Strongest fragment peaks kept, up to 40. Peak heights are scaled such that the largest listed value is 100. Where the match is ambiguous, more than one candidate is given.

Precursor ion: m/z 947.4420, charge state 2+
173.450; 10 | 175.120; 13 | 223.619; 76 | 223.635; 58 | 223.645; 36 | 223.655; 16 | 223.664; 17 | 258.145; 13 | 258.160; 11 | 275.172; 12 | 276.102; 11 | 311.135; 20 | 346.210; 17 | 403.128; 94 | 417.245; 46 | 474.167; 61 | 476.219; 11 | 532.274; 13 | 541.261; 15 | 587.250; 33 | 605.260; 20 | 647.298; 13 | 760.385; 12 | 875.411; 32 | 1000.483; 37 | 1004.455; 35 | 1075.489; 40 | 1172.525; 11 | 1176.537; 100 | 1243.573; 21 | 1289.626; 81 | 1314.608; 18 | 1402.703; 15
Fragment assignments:
  275.172 y2
  346.210 y3
  417.245 y4
  532.274 y5
  647.298 y6
  760.385 y7
  875.411 y8
  1004.455 y9
  1075.489 y10
  1176.537 y11
  1289.626 y12
  1402.703 y13
  605.260 b6
  258.145 y2-NH3
  403.128 b4-H2O
  474.167 b5-H2O
  541.261 b6-CH4SO
  587.250 b6-H2O
  276.102 int GM(+15.99)A
Best match: ESGM(+15.99)ALITAEDLDDAAQK (99%)
Modified residues: oxidation on M4
Mass error: +1.1 ppm
Bonds covered: 12 of 17
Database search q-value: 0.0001
Precursor neutral mass: 1892.869 Da
Residues whose order the peaks leave open: E1-A5, Q17-K18

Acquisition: The sample comes from Cajanus cajan. The sample: material: leaf. The digesting enzyme was trypsin. Data were collected on Q Exactive HF.